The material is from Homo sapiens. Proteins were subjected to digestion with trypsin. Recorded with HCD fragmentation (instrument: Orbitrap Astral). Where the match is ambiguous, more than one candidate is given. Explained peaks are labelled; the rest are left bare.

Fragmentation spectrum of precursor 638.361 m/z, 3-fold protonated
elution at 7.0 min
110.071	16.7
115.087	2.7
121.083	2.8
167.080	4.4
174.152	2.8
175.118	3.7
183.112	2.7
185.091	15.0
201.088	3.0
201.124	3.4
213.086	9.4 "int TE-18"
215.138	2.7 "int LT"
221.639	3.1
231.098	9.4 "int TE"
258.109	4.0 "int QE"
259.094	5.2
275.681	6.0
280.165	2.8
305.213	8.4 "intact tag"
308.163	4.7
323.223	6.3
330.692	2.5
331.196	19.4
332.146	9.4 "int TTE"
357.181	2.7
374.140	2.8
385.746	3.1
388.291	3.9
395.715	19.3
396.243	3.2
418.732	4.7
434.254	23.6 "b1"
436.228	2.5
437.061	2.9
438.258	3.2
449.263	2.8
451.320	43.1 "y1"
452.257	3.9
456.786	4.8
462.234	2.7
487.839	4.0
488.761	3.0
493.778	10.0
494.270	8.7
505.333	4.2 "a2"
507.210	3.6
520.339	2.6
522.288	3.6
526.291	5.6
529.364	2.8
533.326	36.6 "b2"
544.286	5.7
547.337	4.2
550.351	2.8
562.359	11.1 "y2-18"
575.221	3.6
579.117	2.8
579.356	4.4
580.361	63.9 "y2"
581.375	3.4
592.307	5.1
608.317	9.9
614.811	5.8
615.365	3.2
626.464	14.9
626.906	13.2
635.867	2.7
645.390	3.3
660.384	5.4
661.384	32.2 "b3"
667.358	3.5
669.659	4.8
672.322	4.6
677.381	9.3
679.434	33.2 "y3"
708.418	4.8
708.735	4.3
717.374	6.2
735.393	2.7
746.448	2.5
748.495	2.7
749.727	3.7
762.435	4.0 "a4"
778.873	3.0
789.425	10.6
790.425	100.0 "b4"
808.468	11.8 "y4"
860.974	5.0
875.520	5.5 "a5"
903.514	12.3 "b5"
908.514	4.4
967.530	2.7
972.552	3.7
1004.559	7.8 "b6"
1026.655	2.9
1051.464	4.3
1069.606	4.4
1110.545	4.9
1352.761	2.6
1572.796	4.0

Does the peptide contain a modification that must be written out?
Yes, it carries a TMTpro tag on the N-terminus and a TMTpro tag on K11.

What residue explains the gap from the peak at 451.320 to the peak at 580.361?
That is a gap of 129.041, so it matches glutamate (E) (residue mass 129.043).

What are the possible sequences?
[+304.2071]-EVQELTTEVEK[+304.2071]
ID confidence: secure

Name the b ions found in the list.
b1, b2, b3, b4, b5 and b6.

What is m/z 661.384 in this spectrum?
At m/z 661.384 the ion is b3, which denotes the first 3 residues (EVQ), charge 1+.